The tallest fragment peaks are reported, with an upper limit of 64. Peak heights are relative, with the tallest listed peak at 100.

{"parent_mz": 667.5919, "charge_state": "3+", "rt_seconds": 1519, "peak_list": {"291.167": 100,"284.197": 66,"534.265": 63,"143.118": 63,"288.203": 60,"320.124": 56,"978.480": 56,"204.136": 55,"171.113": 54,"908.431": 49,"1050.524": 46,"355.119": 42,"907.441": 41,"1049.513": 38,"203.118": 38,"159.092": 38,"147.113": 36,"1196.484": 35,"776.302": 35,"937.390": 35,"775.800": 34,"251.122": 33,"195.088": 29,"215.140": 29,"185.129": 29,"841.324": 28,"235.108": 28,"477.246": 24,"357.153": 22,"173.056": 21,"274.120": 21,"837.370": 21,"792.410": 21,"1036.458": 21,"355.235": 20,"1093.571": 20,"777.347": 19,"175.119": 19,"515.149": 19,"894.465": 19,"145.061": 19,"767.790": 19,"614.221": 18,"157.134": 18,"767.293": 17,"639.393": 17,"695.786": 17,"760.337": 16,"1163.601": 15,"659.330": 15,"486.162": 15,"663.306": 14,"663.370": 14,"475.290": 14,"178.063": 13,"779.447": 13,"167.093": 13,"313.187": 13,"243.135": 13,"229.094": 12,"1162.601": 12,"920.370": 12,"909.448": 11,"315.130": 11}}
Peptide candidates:
* GDFMC(+57.02)GHC(+57.02)VC(+57.02)NEGWSGK (almost certain, 99%)
Formula: C81H117N25O27S4
Monoisotopic mass: 1999.7434 Da
Bonds covered: 14 of 16
From protein: Integrin beta-4 (Itgb4, A2A863)
Organism: Mus musculus
Observed mass: 1999.754 Da
Peak identities: 291.17 (y3) | 534.27 (y5) | 320.12 (b3) | 204.14 (y2) | 355.12 (int(C(+57.02)GH)) | 159.09 (immonium W) | 147.11 (y1) | 1196.48 (y10) | 776.30 (y13²⁺ isotope) | 937.39 (y8) | 775.80 (y13²⁺) | 841.32 (y14²⁺) | 477.25 (y4) | 173.06 (b2) | 1036.46 (y9) | 777.35 (y7) | 515.15 (int(C(+57.02)GHC(+57.02))) | 145.06 (a2) | 767.79 (y13-NH3²⁺ isotope) | 767.29 (y13-NH3²⁺) | 695.79 (y12²⁺) | 760.34 (y7-NH3) | 486.16 (int(MC(+57.02)GH)) | 663.31 (y6) | 920.37 (y8-NH3)

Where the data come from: Sample: Mus musculus. Conditions of this sample: strain: GAN-KP gastric cancer cells; material: extracellular vesicles from conditioned medium. Digestion was done with trypsin. The data come from Q Exactive.